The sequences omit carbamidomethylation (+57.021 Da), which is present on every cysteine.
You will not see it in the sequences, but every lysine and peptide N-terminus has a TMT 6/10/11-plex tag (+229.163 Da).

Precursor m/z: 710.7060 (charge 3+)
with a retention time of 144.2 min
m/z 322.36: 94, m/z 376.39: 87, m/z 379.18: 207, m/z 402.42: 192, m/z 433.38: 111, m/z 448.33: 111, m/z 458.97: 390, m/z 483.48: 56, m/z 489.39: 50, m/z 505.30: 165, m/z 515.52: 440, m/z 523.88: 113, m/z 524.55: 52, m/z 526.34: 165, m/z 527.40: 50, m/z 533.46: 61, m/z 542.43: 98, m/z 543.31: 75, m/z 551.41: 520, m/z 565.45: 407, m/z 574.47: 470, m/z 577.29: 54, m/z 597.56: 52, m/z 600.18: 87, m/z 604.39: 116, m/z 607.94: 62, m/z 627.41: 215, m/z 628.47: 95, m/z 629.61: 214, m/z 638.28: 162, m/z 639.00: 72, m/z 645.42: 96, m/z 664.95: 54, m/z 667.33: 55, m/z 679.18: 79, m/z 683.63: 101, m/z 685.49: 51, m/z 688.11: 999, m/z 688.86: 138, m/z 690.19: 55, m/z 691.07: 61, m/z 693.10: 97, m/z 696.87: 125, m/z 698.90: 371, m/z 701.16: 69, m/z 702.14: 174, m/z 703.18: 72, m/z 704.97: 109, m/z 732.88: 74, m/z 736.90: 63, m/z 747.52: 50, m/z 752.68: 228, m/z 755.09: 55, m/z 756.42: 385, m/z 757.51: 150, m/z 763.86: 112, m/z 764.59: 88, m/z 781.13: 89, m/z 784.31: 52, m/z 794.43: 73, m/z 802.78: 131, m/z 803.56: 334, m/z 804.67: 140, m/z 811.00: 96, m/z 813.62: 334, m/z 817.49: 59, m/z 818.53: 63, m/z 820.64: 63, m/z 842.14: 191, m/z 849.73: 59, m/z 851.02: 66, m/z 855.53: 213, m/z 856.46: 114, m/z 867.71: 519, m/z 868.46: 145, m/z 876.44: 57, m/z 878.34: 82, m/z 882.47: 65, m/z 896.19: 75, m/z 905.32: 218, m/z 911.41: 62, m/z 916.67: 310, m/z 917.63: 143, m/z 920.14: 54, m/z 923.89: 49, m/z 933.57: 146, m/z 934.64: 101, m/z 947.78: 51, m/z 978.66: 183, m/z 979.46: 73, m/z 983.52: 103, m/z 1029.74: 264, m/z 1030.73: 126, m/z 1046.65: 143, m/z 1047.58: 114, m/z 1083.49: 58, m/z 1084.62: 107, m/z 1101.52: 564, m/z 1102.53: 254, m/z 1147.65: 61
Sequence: IQEFADLTQVETFGFR (0.99)
Elemental formula: C95[13C]4H149N22[15N]O29
Precursor error: -1.6 ppm
Matched intensity: 39%
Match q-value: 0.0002
Organism: Homo sapiens
Neutral mass: 2129.096 Da
Order not fixed by the main ion series: I1-F4
What each peak is:
y2: 322.36
y3: 379.18
y4: 526.34
y4 M+1: 527.40
b8-H2O 2+: 565.45
b8 2+: 574.47
y5: 627.41
y5 M+1: 628.47
b9-H2O 2+: 629.61
b10 2+: 688.11
precursor-H2O 3+: 704.97
b4: 747.52
b11 2+: 752.68
y6: 756.42
y6 M+1: 757.51
b5: 818.53
y7: 855.53
y7 M+1: 856.46
b13-H2O 2+: 867.71
b14 2+: 905.32
b6: 933.57
b6 M+1: 934.64
b15 2+: 978.66
y8: 983.52
b7: 1046.65
b7 M+1: 1047.58
y9: 1084.62
b8: 1147.65

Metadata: Biological source: Homo sapiens. Enzyme used for proteolysis: trypsin. The peptide ions were fragmented by CID; the mass spectrometer was Orbitrap Fusion Lumos. MS2 resolution: low (0.5 m/z tolerance).